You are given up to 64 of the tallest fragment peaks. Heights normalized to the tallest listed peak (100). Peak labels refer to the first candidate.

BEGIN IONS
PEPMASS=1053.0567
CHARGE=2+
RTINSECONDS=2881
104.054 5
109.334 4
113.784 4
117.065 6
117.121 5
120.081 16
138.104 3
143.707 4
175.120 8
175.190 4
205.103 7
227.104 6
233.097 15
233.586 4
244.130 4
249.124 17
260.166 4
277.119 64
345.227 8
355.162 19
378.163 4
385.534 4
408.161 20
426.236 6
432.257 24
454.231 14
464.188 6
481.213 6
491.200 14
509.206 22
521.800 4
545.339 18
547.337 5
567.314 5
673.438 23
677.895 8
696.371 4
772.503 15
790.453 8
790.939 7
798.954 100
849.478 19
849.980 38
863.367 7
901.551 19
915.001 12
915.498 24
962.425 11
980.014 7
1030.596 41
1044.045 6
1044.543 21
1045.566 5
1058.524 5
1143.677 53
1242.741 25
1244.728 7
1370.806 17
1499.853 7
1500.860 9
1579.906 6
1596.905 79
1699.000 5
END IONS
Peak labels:
imm(M)	104.054
imm(F)	120.081
y1	175.120
internal MT-28	205.103
internal PE	227.104
internal MT	233.097
a2	249.124
b2	277.119
y3	345.227
internal PEQ	355.162
b3	408.161
y4	432.257
internal PEQV	454.231
a4	481.213
b4-18	491.200
b4	509.206
y5	545.339
internal PEQVI	567.314
y6	673.438
y7	772.503
y14^2	798.954
y15^2	849.478
y15^2 M+1	849.980
b7	863.367
y8	901.551
y16^2	915.001
y16^2 M+1	915.498
b8	962.425
y9	1030.596
p-18^2	1044.045
p-17^2	1044.543
y10	1143.677
y11	1242.741
y12	1370.806
y13	1499.853
y13 M+1	1500.860
y14	1596.905
Ranked matches:
* FEMTPEQVIEEVKISGLR 99%
PTMs: none
Elemental formula: C93H153N23O30S
Calculated mass: 2104.0874 Da
Explained intensity: 86%
Backbone bonds with an ion: 15 of 17
Protein: NADH-quinone oxidoreductase subunit F (SAMN02745219_03254, A0A1M6LVU7)
Position in protein: 201-218
Order taken from the database: F1-E2, G16-L17

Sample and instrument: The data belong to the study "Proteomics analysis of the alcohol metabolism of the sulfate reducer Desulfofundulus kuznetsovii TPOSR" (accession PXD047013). The sample derives from Desulfofundulus sp. TPOSR. Recorded for this sample: strain: TPOSR (DSM 110707); genome: GCF_011393055.1; material: cells; treatment: lactate (20 mM) as electron donor; time: mid-exponential phase. Proteolysis was carried out with trypsin. MS2 spectra: HCD, acquired on Orbitrap Exploris 480.